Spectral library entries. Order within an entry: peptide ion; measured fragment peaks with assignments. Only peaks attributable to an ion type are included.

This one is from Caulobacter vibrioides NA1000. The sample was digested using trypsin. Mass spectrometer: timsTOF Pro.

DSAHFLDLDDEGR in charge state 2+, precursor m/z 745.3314
    1489.658; 100 parent
    1216.562; 19 y10
    608.784; 11 y10^2
    1079.500; 10 y9
    411.163; 9 b4
    558.229; 9 b5
    819.351; 9 y7
    932.438; 8 y8
    704.322; 6 y6
    671.314; 6 b6
    361.181; 5 y3
    476.208; 5 y4
    591.243; 3 y5
    530.236; 3 a5
    687.818; 3 y12^2
    786.338; 3 b7
    899.433; 2 b8
    736.832; 2 parent-NH3^2
    1014.450; 2 b9
    232.141; 2 y2
    644.302; 1 y11^2
    1129.488; 1 b10
    356.173; 1 int. AHF
Confidence: 99%

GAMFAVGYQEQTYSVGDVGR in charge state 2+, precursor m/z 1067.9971
    2134.992; 100 parent
    503.256; 38 y5
    577.282; 29 b6
    689.355; 27 y7
    797.363; 19 b8
    1081.529; 18 y10
    478.214; 17 b5
    1558.709; 14 y14
    1875.870; 10 y17
    852.417; 10 y8
    1210.568; 9 y11
    1339.627; 8 y12 13C
    331.203; 8 y3
    446.238; 8 y4
    549.286; 7 a6
    532.256; 7 y10-H2O^2
    1657.774; 7 y15
    450.219; 6 a5
    1338.621; 5 y12
    606.308; 5 a7
    260.105; 5 b3
    925.413; 3 b9
    953.463; 3 y9
    634.304; 3 b7
    602.325; 3 y6
    421.186; 3 int. AMFA
    779.355; 2 b8-H2O
    1182.526; 2 b11
Confidence: 99%

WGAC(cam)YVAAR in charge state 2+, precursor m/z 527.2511
    867.414; 100 y8
    739.354; 59 y6
    810.392; 47 y7
    579.322; 37 y5
    518.239; 32 parent-H2O^2
    317.192; 16 y3
    416.266; 15 y4
    296.105; 8 int. C(cam)Y-CO
    494.209; 5 int. AC(cam)YV
    300.169; 5 y3-NH3
    324.103; 4 int. C(cam)Y
    315.142; 4 b3
Confidence: 99%